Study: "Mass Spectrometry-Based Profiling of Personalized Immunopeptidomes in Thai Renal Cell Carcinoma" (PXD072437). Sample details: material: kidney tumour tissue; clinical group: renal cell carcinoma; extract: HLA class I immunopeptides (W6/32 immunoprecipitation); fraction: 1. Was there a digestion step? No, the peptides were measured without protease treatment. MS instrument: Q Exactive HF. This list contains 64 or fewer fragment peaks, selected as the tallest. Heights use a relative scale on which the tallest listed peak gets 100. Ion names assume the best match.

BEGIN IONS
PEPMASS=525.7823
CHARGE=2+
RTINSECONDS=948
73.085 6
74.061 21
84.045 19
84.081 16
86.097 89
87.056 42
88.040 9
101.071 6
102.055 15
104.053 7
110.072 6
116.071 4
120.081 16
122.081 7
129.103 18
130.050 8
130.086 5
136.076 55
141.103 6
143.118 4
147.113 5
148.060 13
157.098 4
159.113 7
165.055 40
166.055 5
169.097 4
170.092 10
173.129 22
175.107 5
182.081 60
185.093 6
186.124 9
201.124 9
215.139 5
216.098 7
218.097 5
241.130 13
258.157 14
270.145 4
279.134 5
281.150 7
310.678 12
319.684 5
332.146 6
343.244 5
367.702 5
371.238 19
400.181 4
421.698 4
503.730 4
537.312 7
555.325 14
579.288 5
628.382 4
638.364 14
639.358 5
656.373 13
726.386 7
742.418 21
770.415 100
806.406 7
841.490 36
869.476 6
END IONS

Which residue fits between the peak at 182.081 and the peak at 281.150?
The gap equals 99.069 and corresponds to valine (V), which has a residue mass of 99.068.

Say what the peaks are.
770.42 b7, 86.10 imm. L/I, 182.08 y1, 136.08 imm. Y, 87.06 imm. N, 841.49 a8, 742.42 a7, 74.06 a1, 371.24 b3, 258.16 b2, 555.33 b5, 638.36 b6-H2O, 656.37 b6, 241.13 b2-NH3, 216.10 int. TN, 281.15 y2, 537.31 b5-H2O, 185.09 int. PS, 869.48 b8, 343.24 a3, 319.68 b6-H2O²⁺, 400.18 int. PSTN, 157.10 int. PS-CO, 628.38 a6

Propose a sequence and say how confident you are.
TRLPSTNVY
How sure: high, 99%
Lower-ranked matches: none in contention

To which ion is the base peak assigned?
m/z 770.415 is labelled b7, which refers to the first 7 residues (TRLPSTN), charge 1+.

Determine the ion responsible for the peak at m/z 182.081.
m/z 182.081 corresponds to y1, i.e. the last residue (Y), charge 1+.